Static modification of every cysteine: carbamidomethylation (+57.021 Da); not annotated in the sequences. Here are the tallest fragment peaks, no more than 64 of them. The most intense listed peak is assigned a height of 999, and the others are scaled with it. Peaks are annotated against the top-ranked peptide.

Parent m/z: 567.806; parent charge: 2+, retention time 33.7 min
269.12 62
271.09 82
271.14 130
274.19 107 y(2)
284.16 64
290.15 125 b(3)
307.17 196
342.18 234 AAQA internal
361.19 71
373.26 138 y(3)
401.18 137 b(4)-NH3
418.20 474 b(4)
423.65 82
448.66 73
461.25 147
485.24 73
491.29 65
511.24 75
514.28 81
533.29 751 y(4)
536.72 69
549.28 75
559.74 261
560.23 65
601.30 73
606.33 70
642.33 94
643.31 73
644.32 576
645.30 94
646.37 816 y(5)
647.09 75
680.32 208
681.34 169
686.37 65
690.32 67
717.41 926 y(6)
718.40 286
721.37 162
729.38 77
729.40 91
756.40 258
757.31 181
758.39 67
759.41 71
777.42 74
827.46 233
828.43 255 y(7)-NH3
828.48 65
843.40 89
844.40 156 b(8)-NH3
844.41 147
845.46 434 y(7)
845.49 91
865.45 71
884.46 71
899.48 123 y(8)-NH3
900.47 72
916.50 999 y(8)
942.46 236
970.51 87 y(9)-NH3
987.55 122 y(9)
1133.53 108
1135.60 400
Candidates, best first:
1. FAAQALCVVR, 99%
Monoisotopic mass: 1133.6015 Da
Share of listed intensity explained: 49%
Bond coverage: 8 of 9
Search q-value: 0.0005
From protein: Acetyl-CoA acetyltransferase (CCNA_00544, A0A0H3C5Q0)
Taxon: Caulobacter vibrioides
Measured neutral mass: 1133.597 Da
Cleavage: one end was not made by the enzyme

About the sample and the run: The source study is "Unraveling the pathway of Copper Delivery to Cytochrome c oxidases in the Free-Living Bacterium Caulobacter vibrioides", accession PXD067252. The sample comes from Caulobacter vibrioides NA1000. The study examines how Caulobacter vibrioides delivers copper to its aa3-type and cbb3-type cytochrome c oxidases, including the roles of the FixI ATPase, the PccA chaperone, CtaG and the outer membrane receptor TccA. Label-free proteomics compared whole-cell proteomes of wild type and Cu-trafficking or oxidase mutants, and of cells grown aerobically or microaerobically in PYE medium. Sample conditions: strain: NA1000; material: whole cells. The protease used was trypsin. Data acquired on timsTOF Pro.